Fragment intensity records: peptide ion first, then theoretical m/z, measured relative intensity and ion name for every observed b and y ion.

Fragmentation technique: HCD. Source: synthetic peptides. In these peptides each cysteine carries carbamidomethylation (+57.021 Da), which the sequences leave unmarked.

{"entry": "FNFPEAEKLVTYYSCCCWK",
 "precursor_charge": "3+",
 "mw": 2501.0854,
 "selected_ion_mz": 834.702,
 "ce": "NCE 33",
 "peaks": [[147.113, 110, "y1"], [262.119, 999, "b2"], [333.192, 60, "y2"], [409.187, 140, "b3"], [493.223, 90, "y3"], [653.253, 110, "y4"], [813.284, 140, "y5"], [900.316, 450, "y6"], [934.412, 30, "y14^2"], [1047.460, 190, "y16^2"], [1063.379, 350, "y7"], [1120.994, 60, "y17^2"], [1175.609, 30, "b10"], [1226.443, 170, "y8"], [1327.490, 260, "y9"], [1426.559, 100, "y10"], [1539.643, 60, "y11"]]}

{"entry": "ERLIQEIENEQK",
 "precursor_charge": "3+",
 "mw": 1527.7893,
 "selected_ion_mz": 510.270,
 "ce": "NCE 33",
 "peaks": [[147.113, 120, "y1"], [256.663, 10, "b4^2"], [275.171, 200, "y2"], [286.151, 140, "b2"], [320.692, 100, "b5^2"], [324.153, 20, "y5^2"], [380.695, 40, "y6^2"], [385.214, 80, "b6^2"], [399.235, 340, "b3"], [404.214, 90, "y3"], [512.319, 879, "b4"], [518.257, 440, "y4"], [640.378, 490, "b5"], [647.299, 999, "y5"], [760.384, 360, "y6"], [769.420, 929, "b6"], [882.504, 60, "b7"], [889.426, 220, "y7"], [1011.547, 20, "b8"], [1017.485, 10, "y8"]]}

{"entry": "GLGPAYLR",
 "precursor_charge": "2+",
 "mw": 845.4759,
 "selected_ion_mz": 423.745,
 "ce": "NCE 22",
 "peaks": [[171.113, 230, "b2"], [175.119, 20, "y1"], [228.134, 90, "b3"], [288.203, 40, "y2"], [310.182, 529, "y5^2"], [338.692, 999, "y6^2"], [395.235, 20, "y7^2"], [451.266, 110, "y3"], [522.303, 190, "y4"], [619.356, 220, "y5"], [676.378, 779, "y6"]]}

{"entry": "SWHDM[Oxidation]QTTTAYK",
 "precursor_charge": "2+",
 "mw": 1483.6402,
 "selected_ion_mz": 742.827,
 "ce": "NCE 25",
 "peaks": [[147.113, 70, "y1"], [274.119, 30, "b2"], [310.176, 120, "y2"], [381.213, 50, "y3"], [411.178, 140, "b3"], [482.261, 40, "y4"], [526.204, 60, "b4"], [583.309, 30, "y5"], [588.243, 10, "b10^2"], [606.272, 999, "y10^2"], [673.240, 10, "b5"], [684.356, 30, "y6"], [699.311, 50, "y11^2"], [801.298, 40, "b6"], [812.415, 30, "y7"], [902.346, 20, "b7"], [959.450, 60, "y8"], [1003.394, 10, "b8"], [1074.477, 170, "y9"], [1104.442, 20, "b9"], [1175.479, 80, "b10"], [1211.536, 70, "y10"], [1338.542, 50, "b11"]]}

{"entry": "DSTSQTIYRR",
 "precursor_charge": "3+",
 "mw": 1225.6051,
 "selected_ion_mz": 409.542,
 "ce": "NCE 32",
 "peaks": [[175.119, 879, "y1"], [203.066, 120, "b2"], [354.711, 240, "y5^2"], [418.741, 260, "y6^2"], [462.257, 999, "y7^2"], [494.283, 90, "y3"], [512.780, 889, "y8^2"], [556.296, 110, "y9^2"]]}

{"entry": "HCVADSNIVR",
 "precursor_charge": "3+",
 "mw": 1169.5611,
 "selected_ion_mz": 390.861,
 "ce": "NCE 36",
 "peaks": [[175.119, 999, "y1"], [274.187, 619, "y2"], [298.097, 539, "b2"], [387.271, 220, "y3"], [397.165, 250, "b3"], [468.202, 110, "b4"], [501.314, 90, "y4"], [583.229, 80, "b5"], [588.346, 140, "y5"]]}

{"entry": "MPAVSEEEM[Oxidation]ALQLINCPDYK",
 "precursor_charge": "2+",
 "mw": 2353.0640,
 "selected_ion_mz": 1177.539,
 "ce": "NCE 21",
 "peaks": [[147.113, 90, "y1"], [310.176, 360, "y2"], [399.206, 250, "b4"], [522.256, 739, "y4"], [615.281, 160, "b6"], [682.286, 420, "y5"], [744.323, 150, "b7"], [796.329, 999, "y6"], [873.366, 190, "b8"], [909.413, 440, "y7"], [1020.401, 130, "b9"], [1022.498, 519, "y8"], [1091.438, 240, "b10"], [1112.019, 120, "y19^2"], [1150.556, 500, "y9"], [1204.522, 400, "b11"], [1263.640, 200, "y10"], [1332.581, 330, "b12"], [1334.677, 150, "y11"], [1445.665, 350, "b13"], [1481.713, 140, "y12"], [1558.749, 480, "b14"], [1672.792, 140, "b15"], [1832.823, 250, "b16"], [1955.873, 230, "y16"]]}

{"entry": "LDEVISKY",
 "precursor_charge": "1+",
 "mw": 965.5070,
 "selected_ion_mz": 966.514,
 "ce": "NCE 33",
 "peaks": [[229.118, 440, "b2"], [310.176, 190, "y2"], [358.161, 999, "b3"], [397.208, 310, "y3"], [457.229, 769, "b4"], [510.292, 190, "y4"], [570.313, 80, "b5"], [609.361, 40, "y5"], [657.345, 50, "b6"], [738.403, 50, "y6"], [785.440, 80, "b7"]]}

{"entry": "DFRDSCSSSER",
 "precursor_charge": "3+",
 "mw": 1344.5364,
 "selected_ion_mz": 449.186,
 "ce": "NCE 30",
 "peaks": [[175.119, 240, "y1"], [239.616, 30, "y4^2"], [263.103, 40, "b2"], [267.619, 40, "b4^2"], [304.162, 110, "y2"], [311.135, 90, "b5^2"], [363.148, 20, "y6^2"], [391.194, 609, "y3"], [419.204, 90, "b3"], [478.226, 859, "y4"], [534.231, 200, "b4"], [542.228, 270, "y9^2"], [565.258, 999, "y5"], [586.220, 20, "b10^2"], [615.762, 40, "y10^2"], [621.263, 380, "b5"], [725.288, 60, "y6"], [781.293, 140, "b6"], [868.325, 40, "b7"]]}